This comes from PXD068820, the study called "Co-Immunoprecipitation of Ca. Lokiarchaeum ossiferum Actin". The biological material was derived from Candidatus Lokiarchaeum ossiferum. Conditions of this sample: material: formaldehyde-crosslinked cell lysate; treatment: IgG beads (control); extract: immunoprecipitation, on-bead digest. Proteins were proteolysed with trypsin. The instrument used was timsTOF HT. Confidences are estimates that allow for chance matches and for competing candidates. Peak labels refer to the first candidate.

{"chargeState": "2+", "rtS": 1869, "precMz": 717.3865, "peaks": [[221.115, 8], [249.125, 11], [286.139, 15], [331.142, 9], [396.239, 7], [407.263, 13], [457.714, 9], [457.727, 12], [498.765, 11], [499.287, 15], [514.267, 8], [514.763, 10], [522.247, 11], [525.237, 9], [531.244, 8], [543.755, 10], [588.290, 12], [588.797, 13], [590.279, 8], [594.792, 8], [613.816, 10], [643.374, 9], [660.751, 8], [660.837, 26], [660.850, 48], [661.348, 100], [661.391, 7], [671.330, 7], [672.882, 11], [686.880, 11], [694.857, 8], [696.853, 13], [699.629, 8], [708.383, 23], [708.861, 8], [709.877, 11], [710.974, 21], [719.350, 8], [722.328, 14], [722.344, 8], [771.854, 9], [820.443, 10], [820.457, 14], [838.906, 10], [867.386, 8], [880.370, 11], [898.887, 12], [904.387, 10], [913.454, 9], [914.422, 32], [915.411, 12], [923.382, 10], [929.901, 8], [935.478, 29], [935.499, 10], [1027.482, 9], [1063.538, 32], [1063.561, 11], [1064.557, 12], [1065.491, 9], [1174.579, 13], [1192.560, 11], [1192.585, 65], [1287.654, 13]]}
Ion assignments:
y3: 407.263
y7: 820.457
y8: 935.478
y9: 1063.538
y10: 1192.585
y11++: 660.850
b4: 499.287
b6: 671.330
b8: 914.422
b8++: 457.714
b10: 1174.579
b11: 1287.654
y10-NH3++: 588.290
precursor-H2O++: 708.383
precursor-NH3++: 708.861
y10-NH3++ isotope: 588.797
Best match: IKEQDGNEIFIK
Posterior probability: 0.99
PTMs: none | Precursor error: +1.6 ppm | Taxon: Candidatus Lokiarchaeum | Observed mass: 1432.758 Da